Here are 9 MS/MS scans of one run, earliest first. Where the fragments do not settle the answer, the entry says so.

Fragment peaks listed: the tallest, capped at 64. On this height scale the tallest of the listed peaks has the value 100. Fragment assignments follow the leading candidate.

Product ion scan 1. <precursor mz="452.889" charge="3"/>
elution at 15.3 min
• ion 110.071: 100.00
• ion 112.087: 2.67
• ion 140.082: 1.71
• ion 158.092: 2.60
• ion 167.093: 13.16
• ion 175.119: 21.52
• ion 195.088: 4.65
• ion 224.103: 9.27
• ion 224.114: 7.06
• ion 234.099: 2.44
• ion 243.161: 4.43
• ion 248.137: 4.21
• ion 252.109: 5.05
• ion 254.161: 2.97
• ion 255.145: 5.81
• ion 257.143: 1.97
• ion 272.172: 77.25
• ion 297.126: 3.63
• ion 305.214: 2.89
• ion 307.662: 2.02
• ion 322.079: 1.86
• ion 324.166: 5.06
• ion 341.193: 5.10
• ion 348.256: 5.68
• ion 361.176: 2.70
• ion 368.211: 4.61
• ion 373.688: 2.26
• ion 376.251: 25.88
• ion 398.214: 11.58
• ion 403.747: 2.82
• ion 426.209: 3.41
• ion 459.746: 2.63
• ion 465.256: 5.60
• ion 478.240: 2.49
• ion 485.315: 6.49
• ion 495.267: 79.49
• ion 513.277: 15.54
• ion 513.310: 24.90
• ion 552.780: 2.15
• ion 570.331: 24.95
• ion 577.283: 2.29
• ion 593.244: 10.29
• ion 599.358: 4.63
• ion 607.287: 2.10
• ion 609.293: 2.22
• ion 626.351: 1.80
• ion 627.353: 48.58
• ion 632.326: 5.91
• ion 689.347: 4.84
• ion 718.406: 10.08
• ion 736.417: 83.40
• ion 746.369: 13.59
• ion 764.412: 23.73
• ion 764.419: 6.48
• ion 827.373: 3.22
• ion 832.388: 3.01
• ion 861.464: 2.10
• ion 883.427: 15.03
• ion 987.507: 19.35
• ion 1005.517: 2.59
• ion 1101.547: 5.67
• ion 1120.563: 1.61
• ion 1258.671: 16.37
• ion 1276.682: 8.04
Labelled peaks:
mz,ion
175.119,y1
272.172,y2
593.244,y5
297.126,y5^2
376.251,b1
513.310,b2
570.331,b3
627.353,b4
764.412,b5
861.464,b6
459.746,b7^2
158.092,y1-17
254.161,y2-18
255.145,y2-17
341.193,y3-98
398.214,y4-98
495.267,y5-98
248.137,y5-98^2
632.326,y6-98
689.347,y7-98
746.369,y8-98
373.688,y8-98^2
883.427,y9-98
987.507,b8-98
348.256,a1
485.315,a2
599.358,a4
736.417,a5
167.093,HG-28 internal
195.088,HG internal
252.109,HGG internal
322.079,PGS(ph) internal
110.071,immonium H
112.087,immonium R-17
305.214,cleaved tag
Assignment: (tmtpro)-AHGGHPGS(ph)PR [99%]
Mods: a TMTpro tag on the N-terminus and phosphorylation on S8
Elemental formula: C48[13C]7H87N18[15N]2O18P
Bond coverage: 9 of 9
Taxon: Rattus norvegicus

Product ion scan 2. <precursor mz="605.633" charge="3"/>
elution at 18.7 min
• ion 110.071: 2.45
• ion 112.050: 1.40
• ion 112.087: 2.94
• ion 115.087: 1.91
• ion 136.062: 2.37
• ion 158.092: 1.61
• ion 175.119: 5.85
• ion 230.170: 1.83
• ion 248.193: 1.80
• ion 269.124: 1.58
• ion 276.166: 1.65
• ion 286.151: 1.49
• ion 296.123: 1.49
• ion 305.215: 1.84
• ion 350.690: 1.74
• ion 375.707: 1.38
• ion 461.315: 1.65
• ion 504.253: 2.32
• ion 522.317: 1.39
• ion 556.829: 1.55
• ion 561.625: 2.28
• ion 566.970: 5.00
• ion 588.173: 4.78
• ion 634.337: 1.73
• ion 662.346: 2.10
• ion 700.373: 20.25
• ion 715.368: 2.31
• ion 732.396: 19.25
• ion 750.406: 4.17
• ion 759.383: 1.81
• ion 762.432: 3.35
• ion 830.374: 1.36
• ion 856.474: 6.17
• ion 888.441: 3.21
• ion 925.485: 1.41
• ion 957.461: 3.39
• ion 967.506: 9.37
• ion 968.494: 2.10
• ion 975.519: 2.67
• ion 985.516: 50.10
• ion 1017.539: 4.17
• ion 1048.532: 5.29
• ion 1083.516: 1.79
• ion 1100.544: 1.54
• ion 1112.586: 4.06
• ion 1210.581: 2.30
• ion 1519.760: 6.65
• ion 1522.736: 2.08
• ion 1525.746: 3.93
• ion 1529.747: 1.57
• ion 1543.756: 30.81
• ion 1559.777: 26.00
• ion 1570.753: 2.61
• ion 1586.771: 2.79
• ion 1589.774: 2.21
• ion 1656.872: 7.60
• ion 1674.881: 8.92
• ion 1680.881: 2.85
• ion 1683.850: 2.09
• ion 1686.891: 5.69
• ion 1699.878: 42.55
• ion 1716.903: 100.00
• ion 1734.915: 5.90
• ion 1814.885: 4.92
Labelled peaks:
mz,ion
175.119,y1
504.253,y5
700.373,y7
350.690,y7^2
856.474,y8
985.516,y9
1100.544,y10
461.315,b1
830.374,b4
158.092,y1-17
967.506,y9-18
968.494,y9-17
1083.516,y10-17
732.396,b4-98
1017.539,b6-98
1814.885,p
112.087,immonium R-17
305.215,cleaved tag
Assignment: (tmtpro)-RS(ph)SDERPVSGQGR [85%] or (tmtpro)-RSS(ph)DERPVSGQGR [15%]
Same sequence; the site is what is uncertain.
Mods: a TMTpro tag on the N-terminus and phosphorylation on S2
Elemental formula: C63[13C]7H121N24[15N]2O28P
Bond coverage: 7 of 12
Taxon: Rattus norvegicus

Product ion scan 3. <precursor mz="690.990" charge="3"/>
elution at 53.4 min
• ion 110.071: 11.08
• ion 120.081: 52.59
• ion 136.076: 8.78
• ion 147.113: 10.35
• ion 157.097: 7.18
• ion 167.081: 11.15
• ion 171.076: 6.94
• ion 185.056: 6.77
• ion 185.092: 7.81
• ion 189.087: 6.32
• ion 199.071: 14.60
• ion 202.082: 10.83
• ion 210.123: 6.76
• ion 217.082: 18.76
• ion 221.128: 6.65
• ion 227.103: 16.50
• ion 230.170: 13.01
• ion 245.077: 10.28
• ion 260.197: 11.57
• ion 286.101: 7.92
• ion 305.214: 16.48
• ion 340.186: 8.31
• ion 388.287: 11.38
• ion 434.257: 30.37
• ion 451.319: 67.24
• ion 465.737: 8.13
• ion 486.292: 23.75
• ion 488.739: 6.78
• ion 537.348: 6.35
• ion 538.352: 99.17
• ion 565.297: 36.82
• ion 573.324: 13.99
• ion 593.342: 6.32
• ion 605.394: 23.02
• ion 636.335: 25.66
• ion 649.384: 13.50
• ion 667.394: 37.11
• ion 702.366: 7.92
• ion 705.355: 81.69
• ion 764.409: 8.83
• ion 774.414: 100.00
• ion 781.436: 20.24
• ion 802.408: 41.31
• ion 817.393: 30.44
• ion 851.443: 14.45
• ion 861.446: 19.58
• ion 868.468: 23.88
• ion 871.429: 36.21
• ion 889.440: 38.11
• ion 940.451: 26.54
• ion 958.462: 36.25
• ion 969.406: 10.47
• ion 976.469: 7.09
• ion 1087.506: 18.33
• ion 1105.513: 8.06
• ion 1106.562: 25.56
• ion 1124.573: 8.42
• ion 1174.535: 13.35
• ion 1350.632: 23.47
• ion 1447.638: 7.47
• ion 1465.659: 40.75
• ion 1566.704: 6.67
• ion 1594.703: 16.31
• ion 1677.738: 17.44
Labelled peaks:
mz,ion
451.319,y1
538.352,y2
667.394,y3
781.436,y4
868.468,y5
434.257,b1
565.297,b2
636.335,b3
649.384,y3-18
764.409,y4-17
851.443,y5-17
705.355,b4-98
802.408,b5-98
889.440,b6-98
969.406,b6-18
976.469,b7-98
1105.513,b8-98
157.097,PS-28 internal
167.081,PS-18 internal
185.092,PS internal
189.087,SE-28 internal
199.071,SE-18 internal
202.082,SN internal
217.082,SE internal
305.214,cleaved tag
Assignment: (tmtpro)-EMAS(ph)PSSESNESK(tmtpro) [98%]
Mods: a TMTpro tag on the N-terminus, phosphorylation on S4 and a TMTpro tag on K13
Elemental formula: C69[13C]14H138N17[15N]4O35PS
Bond coverage: 8 of 12
Taxon: Rattus norvegicus

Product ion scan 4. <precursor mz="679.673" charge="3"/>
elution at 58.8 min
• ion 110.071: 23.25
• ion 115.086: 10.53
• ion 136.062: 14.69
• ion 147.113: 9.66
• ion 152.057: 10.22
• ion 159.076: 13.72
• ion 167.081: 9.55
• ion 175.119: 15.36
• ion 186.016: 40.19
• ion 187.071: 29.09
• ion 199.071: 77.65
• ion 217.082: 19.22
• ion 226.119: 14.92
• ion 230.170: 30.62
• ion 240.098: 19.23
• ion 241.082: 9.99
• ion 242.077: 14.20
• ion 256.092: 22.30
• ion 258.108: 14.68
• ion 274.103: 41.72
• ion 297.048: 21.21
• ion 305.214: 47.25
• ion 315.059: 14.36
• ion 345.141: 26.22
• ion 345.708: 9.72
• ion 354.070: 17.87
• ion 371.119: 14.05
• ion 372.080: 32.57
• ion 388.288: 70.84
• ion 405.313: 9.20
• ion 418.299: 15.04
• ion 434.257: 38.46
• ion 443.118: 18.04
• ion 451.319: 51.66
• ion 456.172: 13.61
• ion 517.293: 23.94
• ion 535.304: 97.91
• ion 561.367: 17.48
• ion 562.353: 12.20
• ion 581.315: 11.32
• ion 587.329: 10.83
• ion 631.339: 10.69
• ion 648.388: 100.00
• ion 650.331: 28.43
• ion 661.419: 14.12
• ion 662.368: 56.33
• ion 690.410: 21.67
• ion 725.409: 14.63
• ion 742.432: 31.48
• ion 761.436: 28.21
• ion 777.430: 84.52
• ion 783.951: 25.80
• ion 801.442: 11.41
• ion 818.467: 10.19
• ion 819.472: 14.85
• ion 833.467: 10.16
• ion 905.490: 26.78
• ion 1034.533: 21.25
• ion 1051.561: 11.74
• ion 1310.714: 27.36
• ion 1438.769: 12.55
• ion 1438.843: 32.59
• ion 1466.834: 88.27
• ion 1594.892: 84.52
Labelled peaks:
mz,ion
186.016,y1
315.059,y2
372.080,y3
443.118,y4
434.257,b1
535.304,b2
648.388,b3
777.430,b4
905.490,b5
1034.533,b6
1466.834,b7
1594.892,b8
833.467,b9^2
217.082,y2-98
297.048,y2-18
274.103,y3-98
354.070,y3-18
345.141,y4-98
517.293,b2-18
725.409,b7-17^2
1438.843,a7
159.076,GE-28 internal
187.071,GE internal
240.098,EQ-18 internal
258.108,EQ internal
561.367,K(tmtpro)Q internal
562.353,EK(tmtpro) internal
690.410,QEK(tmtpro) internal
818.467,QEK(tmtpro)Q internal
305.214,cleaved tag
Assignment: (tmtpro)-ETIEQEK(tmtpro)QAGES(ph) [99%]
Mods: a TMTpro tag on the N-terminus, a TMTpro tag on K7 and phosphorylation on S12
Elemental formula: C70[13C]14H140N17[15N]4O34P
Bond coverage: 11 of 11

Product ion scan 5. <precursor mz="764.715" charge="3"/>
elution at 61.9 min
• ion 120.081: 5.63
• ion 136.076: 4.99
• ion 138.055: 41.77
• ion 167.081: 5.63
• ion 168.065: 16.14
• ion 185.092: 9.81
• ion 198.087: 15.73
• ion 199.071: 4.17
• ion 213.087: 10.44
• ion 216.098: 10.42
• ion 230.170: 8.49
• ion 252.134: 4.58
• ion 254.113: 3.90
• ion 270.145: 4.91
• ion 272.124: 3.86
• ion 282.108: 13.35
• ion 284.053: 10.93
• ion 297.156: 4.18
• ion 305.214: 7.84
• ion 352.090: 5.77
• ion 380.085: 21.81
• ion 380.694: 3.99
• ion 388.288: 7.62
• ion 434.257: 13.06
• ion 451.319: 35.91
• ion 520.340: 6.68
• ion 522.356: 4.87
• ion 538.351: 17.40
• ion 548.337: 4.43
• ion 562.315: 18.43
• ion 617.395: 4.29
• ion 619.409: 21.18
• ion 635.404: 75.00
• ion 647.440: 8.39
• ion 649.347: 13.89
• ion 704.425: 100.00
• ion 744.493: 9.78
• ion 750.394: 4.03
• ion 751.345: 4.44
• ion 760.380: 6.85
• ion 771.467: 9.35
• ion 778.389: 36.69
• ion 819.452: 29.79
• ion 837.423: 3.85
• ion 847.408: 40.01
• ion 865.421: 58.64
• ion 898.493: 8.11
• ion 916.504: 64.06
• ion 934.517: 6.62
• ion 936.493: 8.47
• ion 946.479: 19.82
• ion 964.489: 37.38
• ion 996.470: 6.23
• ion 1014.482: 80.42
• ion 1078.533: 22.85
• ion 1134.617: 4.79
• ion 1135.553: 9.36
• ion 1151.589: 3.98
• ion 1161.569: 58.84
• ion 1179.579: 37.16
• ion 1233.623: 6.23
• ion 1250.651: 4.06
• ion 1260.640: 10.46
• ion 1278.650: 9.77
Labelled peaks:
mz,ion
451.319,y1
538.351,y2
635.404,y3
1014.482,y6
434.257,b1
562.315,b2
649.347,b3
778.389,b4
865.421,b5
964.489,b6
1078.533,b7
1179.579,b8
1278.650,b9
520.340,y2-18
617.395,y3-18
704.425,y4-98
819.452,y5-98
916.504,y6-98
996.470,y6-18
760.380,b4-18
847.408,b5-18
946.479,b6-18
1161.569,b8-18
1260.640,b9-18
750.394,a4
837.423,a5
936.493,a6
1151.589,a8
1250.651,a9
167.081,PS-18 internal
185.092,PS internal
198.087,QS-18 internal
213.087,PD internal
216.098,QS internal
352.090,S(ph)PS internal
380.085,PDS(ph) internal
305.214,cleaved tag
Assignment: (tmtpro)-EQSESVNTVPDS(ph)PSK(tmtpro) [99%]
Mods: a TMTpro tag on the N-terminus, phosphorylation on S12 and a TMTpro tag on K15
Elemental formula: C81[13C]14H157N20[15N]4O38P
Bond coverage: 12 of 14
Taxon: Rattus norvegicus

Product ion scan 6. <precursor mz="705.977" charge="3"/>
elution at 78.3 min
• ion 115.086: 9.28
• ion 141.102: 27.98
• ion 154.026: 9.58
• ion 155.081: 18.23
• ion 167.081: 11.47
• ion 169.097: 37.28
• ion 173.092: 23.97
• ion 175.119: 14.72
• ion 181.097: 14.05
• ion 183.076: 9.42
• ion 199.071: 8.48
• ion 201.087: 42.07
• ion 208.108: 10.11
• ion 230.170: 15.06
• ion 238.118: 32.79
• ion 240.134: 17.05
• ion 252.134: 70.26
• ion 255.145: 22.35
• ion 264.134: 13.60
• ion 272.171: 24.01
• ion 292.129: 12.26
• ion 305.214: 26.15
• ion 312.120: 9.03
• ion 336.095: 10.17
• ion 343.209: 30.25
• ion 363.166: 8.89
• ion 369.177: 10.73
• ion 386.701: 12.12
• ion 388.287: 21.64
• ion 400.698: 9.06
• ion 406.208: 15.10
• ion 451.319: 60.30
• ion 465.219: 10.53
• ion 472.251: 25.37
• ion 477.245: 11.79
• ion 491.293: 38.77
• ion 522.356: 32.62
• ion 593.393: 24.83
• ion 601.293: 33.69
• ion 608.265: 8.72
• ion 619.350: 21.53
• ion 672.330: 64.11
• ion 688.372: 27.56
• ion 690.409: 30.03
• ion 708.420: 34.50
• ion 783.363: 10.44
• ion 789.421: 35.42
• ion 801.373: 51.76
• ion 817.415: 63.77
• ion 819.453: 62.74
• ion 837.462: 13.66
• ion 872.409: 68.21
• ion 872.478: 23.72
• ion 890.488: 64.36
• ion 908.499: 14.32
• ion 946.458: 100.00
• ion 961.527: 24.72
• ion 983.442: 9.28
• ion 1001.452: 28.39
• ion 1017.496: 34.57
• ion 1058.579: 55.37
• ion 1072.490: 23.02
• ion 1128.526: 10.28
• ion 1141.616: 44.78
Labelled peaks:
mz,ion
175.119,y1
272.171,y2
343.209,y3
472.251,y4
601.293,y5
672.330,y6
801.373,y7
872.409,y8
1001.452,y9
1072.490,y10
491.293,b1
619.350,b2
255.145,y2-17
783.363,y7-18
983.442,y9-18
688.372,b3-98
817.415,b4-98
946.458,b5-98
1017.496,b6-98
305.214,cleaved tag
Assignment: (tmtpro)-WQS(ph)EEAEAEAEEAPR [99%]
Mods: a TMTpro tag on the N-terminus and phosphorylation on S3
Elemental formula: C80[13C]7H132N21[15N]2O36P
Bond coverage: 12 of 14
Taxon: Rattus norvegicus

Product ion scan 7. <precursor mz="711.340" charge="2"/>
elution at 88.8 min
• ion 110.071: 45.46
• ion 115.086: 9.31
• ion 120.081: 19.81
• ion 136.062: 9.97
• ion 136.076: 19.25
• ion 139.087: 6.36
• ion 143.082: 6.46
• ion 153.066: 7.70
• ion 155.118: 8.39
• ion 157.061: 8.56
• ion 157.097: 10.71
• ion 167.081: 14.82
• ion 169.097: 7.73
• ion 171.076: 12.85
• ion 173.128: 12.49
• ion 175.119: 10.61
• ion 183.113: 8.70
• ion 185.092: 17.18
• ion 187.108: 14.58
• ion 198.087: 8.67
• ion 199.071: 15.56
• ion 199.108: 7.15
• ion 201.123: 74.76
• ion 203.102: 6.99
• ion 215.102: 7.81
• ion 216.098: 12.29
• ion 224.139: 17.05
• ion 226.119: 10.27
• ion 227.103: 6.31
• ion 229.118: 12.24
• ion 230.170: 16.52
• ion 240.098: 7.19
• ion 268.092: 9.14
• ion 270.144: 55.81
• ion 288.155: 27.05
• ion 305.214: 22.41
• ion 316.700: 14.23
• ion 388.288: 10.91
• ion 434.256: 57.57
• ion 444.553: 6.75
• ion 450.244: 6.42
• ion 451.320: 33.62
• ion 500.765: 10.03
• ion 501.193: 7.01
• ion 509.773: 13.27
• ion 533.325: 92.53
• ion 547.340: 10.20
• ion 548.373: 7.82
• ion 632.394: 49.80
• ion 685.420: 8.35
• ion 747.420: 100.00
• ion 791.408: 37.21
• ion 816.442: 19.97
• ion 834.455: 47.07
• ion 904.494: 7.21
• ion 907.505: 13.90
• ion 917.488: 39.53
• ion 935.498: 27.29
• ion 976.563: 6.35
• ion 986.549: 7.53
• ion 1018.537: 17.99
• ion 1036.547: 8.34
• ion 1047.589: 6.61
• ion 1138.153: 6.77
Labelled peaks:
mz,ion
434.256,b1
533.325,b2
632.394,b3
747.420,b4
834.455,b5
935.498,b6
1036.547,b7
201.123,y2-98
288.155,y3-98
816.442,b5-18
917.488,b6-18
1018.537,b7-18
907.505,a6
185.092,TT-18 internal
187.108,VD-28 internal
203.102,TT internal
215.102,VD internal
305.214,cleaved tag
Assignment: (tmtpro)-EVVDSTTSS(ph)L [70%] or (tmtpro)-EVVDSTTS(ph)SL [25%]
Same sequence; the site is what is uncertain.
Taxon: Rattus norvegicus

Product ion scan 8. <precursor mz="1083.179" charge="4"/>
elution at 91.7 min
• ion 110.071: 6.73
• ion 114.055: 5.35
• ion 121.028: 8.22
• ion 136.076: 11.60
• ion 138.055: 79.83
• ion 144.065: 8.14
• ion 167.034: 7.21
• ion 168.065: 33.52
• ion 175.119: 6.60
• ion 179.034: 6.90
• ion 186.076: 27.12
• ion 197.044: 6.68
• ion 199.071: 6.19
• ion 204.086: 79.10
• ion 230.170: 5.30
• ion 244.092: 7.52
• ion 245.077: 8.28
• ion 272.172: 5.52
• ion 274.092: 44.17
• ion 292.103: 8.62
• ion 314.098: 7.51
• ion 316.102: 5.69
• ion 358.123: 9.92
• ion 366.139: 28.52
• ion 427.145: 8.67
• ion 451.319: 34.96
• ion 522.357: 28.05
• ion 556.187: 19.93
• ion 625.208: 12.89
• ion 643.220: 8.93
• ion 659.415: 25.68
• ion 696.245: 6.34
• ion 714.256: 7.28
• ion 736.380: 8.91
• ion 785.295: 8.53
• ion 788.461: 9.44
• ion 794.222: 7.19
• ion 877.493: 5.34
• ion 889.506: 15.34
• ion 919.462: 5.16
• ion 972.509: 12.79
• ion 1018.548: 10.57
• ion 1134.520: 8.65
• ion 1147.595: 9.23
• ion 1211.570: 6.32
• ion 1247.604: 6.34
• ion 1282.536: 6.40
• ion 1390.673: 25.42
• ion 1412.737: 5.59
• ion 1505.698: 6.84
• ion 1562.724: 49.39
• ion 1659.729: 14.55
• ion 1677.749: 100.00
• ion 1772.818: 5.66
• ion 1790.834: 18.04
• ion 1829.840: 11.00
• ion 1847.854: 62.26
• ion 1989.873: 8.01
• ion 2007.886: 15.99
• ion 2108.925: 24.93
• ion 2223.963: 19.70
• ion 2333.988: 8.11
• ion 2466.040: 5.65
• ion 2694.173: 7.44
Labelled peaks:
mz,ion
451.319,y1
522.357,y2
659.415,y3
788.461,y4
889.506,y5
1018.548,y6
1147.595,y7
1390.673,y9
1505.698,y10
1562.724,y11
1677.749,y12
1790.834,y13
1847.854,y14
2007.886,y15
114.055,b1
358.123,b3
1659.729,y12-18
1772.818,y13-18
1829.840,y14-18
1989.873,y15-18
2333.988,y18-98
1282.536,y20-98^2
427.145,b4-98
556.187,b5-98
643.220,b6-98
714.256,b7-98
794.222,b7-18
785.295,b8-98
244.092,DQ internal
245.077,ED internal
110.071,immonium H
Assignment: (ac)-AEDS(ph)ESAASQQSLELDDQDT(ph)C(cam)GIDGDNEEETEHAK(tmtpro) [35%] or (ac)-AEDS(ph)ESAAS(ph)QQSLELDDQDTC(cam)GIDGDNEEETEHAK(tmtpro) [30%] or (ac)-AEDS(ph)ESAASQQS(ph)LELDDQDTC(cam)GIDGDNEEETEHAK(tmtpro) [25%]
Same sequence; the site is what is uncertain.
Taxon: Rattus norvegicus

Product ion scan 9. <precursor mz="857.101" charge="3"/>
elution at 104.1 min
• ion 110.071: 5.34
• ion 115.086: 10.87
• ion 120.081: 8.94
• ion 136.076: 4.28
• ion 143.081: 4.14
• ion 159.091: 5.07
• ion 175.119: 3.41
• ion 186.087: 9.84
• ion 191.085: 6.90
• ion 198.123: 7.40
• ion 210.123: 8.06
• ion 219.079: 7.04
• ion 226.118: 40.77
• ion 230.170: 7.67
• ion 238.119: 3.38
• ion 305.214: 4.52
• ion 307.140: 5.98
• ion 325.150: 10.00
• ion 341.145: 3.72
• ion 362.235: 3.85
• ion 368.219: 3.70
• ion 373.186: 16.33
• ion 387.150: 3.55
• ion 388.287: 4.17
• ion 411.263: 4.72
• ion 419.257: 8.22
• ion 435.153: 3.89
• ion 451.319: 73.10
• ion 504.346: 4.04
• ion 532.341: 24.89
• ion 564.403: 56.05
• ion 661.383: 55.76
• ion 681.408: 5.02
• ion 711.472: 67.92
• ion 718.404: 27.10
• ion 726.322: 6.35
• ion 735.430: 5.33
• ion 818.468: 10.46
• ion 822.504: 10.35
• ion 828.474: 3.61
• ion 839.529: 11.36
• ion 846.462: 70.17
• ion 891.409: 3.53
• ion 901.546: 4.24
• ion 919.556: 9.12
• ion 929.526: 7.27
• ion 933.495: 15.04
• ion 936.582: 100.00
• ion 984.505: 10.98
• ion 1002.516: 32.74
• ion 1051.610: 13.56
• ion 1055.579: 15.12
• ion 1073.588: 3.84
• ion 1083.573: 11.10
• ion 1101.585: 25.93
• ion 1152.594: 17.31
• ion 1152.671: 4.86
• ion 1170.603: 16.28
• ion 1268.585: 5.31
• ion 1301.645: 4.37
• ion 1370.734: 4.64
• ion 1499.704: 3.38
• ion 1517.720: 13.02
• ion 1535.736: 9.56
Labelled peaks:
mz,ion
451.319,y1
564.403,y2
711.472,y3
839.529,y4
936.582,y5
1051.610,y6
1370.734,y9
362.235,b1
419.257,b2
532.341,b3
661.383,b4
718.404,b5
846.462,b6
933.495,b7
822.504,y4-17
919.556,y5-17
1002.516,b8-98
1101.585,b9-98
1268.585,b10-18
1535.736,b13-98
504.346,a3
818.468,a6
186.087,GQ internal
191.085,SM-28 internal
198.123,PQ-28 internal
219.079,SM internal
226.118,PQ internal
341.145,DPQ internal
373.186,PQF internal
435.153,SMTD internal
120.081,immonium F
305.214,cleaved tag
Assignment: (tmtpro)-GGLEGQSS(ph)VSMTDPQFLK(tmtpro) [95%]
Mods: a TMTpro tag on the N-terminus, phosphorylation on S8 and a TMTpro tag on K18
Elemental formula: C96[13C]14H180N23[15N]4O38PS
Bond coverage: 14 of 17

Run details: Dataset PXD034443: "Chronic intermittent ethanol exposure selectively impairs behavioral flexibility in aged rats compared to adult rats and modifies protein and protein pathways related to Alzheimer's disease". Sampled organism(s): Rattus norvegicus. Sample conditions: material: hippocampus; time: young adult (8 weeks old at start); extract: phosphopeptide enrichment; tmt mix: ethanol gavage and water gavage rats; fraction: 3. Protease: trypsin. The instrument in this experiment was Q Exactive HF.